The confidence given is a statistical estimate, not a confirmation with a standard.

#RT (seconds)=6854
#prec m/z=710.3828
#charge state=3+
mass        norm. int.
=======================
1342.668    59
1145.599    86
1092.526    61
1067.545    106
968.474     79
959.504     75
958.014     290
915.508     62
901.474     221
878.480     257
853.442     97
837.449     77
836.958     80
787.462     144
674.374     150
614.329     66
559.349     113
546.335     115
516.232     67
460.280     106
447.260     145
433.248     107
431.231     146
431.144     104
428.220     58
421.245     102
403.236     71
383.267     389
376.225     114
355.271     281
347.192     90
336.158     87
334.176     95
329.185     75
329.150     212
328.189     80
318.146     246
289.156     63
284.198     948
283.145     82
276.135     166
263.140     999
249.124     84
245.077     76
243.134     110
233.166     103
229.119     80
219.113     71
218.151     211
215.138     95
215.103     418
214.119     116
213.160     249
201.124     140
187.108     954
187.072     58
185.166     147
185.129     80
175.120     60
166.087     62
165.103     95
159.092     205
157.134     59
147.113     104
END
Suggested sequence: DVIEERPEVFQIDVLEAK (0.99)
Chemical formula: C95H153N23O32 | Calculated monoisotopic mass: 2128.1052 Da | Matched intensity: 33% | Bonds covered: 13 of 17 | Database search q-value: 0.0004 | Precursor neutral mass: 2128.127 Da | Cleavage: one end was not made by the enzyme | Order taken from the database: D1-V2, E5-E8
Labelled peaks: 187.108 a2+, 215.103 b2+, 958.014 y16++, 901.474 y15++, 218.151 y2+, 674.374 y6+, 787.462 y7+, 201.124 y2-NH3+, 559.349 y5+, 1067.545 b9+, 460.280 y4+, 147.113 y1+, 347.192 y3+, 836.958 y14++, 328.189 b3+, 968.474 b8+, 329.185 y3-H2O+, 915.508 y8+, 1342.668 b11+

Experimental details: Sample source (organism): Nematostella vectensis. Sample conditions: material: whole polyps (3 females pooled); strain: North Carolina population; treatment: control (20 °C, normal conditions). The protein sample was treated with trypsin for digestion. The fragmentation method was HCD, and the measurements were made on Q Exactive.